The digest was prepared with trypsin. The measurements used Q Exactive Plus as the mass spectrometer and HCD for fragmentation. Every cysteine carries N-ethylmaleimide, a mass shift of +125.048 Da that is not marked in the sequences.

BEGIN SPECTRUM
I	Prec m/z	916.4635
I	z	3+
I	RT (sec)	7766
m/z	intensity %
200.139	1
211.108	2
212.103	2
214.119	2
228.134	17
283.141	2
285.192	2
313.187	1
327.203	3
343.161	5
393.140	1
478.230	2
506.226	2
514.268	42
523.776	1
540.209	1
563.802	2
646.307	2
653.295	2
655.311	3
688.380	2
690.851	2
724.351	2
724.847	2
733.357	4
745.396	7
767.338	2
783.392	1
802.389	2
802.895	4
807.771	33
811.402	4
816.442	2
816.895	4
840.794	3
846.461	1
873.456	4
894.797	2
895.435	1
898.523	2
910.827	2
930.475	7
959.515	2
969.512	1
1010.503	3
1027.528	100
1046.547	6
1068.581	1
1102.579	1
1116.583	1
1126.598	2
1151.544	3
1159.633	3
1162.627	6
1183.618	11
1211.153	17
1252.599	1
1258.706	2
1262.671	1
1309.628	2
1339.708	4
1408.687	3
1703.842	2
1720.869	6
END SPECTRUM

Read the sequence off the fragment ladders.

Since the precursor at m/z 916.4635 has charge 3+, its neutral mass is 2746.369 Da.

y series from the C-terminal end, starting value H2O + H+ (19.018):
y(n) 688.380: +669.362 = an unread stretch
y(n) 745.396: +57.016 = G
y(n) 816.442: +71.046 = A
y(n) 873.456: +57.014 = G
y(n) 930.475: +57.019 = G
y(n) 1027.528: +97.053 = P
y(n) 1126.598: +99.070 = V
y(n) 1183.618: +57.020 = G
y(n) 1339.708: +156.090 = a gap that could be R, or G + V
Difference between MH+ and the last y ion: 1407.67 = an unread stretch

Series: b; read from: N-terminus; start: a proton (1.007):
b2 228.134: +227.127 = a gap that could be A + R, or L/I + N, or Q + V
b3 343.161: +115.027 = D
b4 506.226: +163.065 = Y
b5 653.295: +147.069 = F
b6 767.338: +114.043 = N
b7 895.435: +128.097 = K
b9 1151.544: +256.109 = maybe Q + Q
b10 1252.599: +101.055 = T
b11 1309.628: +57.029 = G
b12 1408.687: +99.059 = V
b(n) 1720.869: +312.182 = an unread stretch

Together the steps give [227.127]DYFNK[256.109]TGV[156.090]GVPGGAG[669.362], with each open stretch written as its mass.

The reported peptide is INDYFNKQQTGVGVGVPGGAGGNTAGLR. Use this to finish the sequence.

The gap of 227.127 is IN, calculated 227.127.
The gap of 256.109 is QQ, calculated 256.117.
The gap of 156.090 is GV, calculated 156.090.
The gap of 669.362 is GNTAGLR, calculated 669.356.
Peptide mass: 2746.379 Da (calculated).

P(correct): 99%
Assignments:
| m/z | ion |
|---|---|
| 200.139 | a2 |
| 211.108 | b2-NH3 |
| 212.103 | int. PGG |
| 214.119 | int. GVG |
| 228.134 | b2 |
| 283.141 | int. PGGA |
| 313.187 | int. GVGV |
| 343.161 | b3 |
| 393.140 | int. NDY |
| 478.230 | a4 |
| 506.226 | b4 |
| 514.268 | y12(2+) |
| 540.209 | int. NDYF |
| 563.802 | y13(2+) |
| 646.307 | b11-H2O(2+) |
| 653.295 | b5 |
| 655.311 | b11(2+) |
| 688.380 | y7 |
| 724.351 | b13-H2O(2+) |
| 724.847 | b13-NH3(2+) |
| 733.357 | b13(2+) |
| 745.396 | y8 |
| 767.338 | b6 |
| 802.389 | b15-H2O(2+) |
| 802.895 | b15-NH3(2+) |
| 811.402 | b15(2+) |
| 816.442 | y9 |
| 873.456 | y10 |
| 895.435 | b7 |
| 930.475 | y11 |
| 1010.503 | y12-NH3 |
| 1027.528 | y12 |
| 1126.598 | y13 |
| 1151.544 | b9 |
| 1183.618 | y14 |
| 1252.599 | b10 |
| 1309.628 | b11 |
| 1339.708 | y16 |
| 1408.687 | b12 |
| 1703.842 | b16-NH3 |
| 1720.869 | b16 |
Looks chimeric with: INVPPQQVQKDEIVISGEKDAVAAAK, 3+, precursor 916.50. Ions: b3 327.203, y10 959.515, y11 1046.547, y12 1159.633, y13 1258.706